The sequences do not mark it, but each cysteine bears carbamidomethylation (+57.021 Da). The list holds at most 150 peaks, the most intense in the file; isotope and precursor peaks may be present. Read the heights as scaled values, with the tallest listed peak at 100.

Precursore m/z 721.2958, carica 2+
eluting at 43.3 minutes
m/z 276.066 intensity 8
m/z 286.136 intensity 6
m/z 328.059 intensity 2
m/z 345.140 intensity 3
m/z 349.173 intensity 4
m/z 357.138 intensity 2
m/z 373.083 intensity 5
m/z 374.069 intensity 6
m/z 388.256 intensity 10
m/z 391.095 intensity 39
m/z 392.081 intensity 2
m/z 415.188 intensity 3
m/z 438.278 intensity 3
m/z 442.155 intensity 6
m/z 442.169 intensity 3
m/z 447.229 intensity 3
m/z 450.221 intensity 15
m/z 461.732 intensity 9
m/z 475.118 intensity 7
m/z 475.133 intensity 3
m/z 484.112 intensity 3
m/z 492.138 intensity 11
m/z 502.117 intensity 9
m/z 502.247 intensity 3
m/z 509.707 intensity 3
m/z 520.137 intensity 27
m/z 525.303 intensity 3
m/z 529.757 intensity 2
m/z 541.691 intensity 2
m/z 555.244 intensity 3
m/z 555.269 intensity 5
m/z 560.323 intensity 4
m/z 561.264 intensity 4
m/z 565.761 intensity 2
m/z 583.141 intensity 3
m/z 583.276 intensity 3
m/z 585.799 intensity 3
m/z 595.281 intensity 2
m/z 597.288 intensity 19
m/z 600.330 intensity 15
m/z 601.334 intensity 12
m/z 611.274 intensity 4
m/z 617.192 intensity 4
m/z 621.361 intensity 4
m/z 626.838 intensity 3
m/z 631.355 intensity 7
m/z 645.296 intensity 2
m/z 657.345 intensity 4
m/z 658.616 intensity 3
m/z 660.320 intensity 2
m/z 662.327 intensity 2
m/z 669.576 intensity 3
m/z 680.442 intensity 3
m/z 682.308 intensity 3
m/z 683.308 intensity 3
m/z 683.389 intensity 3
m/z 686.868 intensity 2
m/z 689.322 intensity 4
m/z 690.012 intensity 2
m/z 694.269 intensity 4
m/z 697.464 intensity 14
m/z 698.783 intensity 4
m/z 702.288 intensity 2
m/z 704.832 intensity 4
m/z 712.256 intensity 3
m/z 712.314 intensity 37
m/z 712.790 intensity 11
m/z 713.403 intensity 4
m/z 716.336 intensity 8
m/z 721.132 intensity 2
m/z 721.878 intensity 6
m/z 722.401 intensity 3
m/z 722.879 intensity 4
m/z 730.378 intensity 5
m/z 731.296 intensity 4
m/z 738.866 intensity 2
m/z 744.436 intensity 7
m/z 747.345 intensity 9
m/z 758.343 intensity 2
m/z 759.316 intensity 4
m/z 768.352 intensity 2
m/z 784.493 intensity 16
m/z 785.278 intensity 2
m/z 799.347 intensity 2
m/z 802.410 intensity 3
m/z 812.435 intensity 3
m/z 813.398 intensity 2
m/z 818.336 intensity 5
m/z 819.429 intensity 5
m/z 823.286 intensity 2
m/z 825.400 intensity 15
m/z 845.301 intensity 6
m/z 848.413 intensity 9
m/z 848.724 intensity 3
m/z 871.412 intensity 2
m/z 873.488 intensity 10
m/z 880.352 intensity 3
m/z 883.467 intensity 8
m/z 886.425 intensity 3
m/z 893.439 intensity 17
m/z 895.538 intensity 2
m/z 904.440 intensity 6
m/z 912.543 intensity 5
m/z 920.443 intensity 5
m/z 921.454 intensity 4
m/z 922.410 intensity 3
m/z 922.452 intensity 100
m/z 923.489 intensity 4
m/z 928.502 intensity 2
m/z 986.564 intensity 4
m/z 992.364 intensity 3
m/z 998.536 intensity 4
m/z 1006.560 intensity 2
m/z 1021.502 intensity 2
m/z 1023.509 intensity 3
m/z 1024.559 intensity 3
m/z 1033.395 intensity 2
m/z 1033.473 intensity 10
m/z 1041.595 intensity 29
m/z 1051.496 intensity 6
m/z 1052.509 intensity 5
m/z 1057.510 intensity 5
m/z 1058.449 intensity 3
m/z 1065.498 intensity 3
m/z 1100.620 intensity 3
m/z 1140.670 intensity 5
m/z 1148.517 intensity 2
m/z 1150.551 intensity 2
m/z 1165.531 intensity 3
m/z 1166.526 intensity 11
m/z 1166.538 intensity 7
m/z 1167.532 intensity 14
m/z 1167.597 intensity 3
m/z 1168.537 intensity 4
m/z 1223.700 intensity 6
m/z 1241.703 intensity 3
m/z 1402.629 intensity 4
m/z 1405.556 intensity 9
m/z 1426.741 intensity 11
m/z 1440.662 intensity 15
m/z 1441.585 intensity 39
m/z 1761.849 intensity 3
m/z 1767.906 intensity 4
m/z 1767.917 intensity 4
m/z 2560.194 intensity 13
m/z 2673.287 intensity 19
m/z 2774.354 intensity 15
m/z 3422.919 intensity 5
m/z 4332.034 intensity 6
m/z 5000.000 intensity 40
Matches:
1) CDDEPIDFTDSK	0.99
Molecular formula: C59H88N14O26S | Theoretical neutral mass: 1440.5715 Da | Precursor mass error: +3.9 ppm | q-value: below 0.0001 | Neutral mass: 1440.577 Da | Order taken from the database: C1-D2, D10-K12
Matched peaks:
- y8, 922.452
- b3, 391.095
- p, 1441.585
- y6, 712.314
- b4, 520.137
- y5, 597.288
- y7, 825.400
- y4, 450.221
- y10 13C, 1167.532
- a4, 492.138
- y10, 1166.526
- p-NH3 2+, 712.790
- y9-H2O, 1033.473
- y8 2+, 461.732
- b2, 276.066
- y9, 1051.496
- b7, 845.301
- y8-H2O, 904.440
- b3-H2O, 373.083
- y9 13C, 1052.509
- b5, 617.192
- y10 13C2, 1168.537
- y3, 349.173
- b6-H2O, 712.256
- b8, 992.364
- y10-H2O, 1148.517

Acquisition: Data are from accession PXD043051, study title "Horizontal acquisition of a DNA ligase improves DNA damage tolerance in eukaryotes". Sample from Adineta vaga. Conditions of this sample: material: whole animal soluble protein extract. Proteolysis: trypsin. The instrument in this experiment was timsTOF Pro.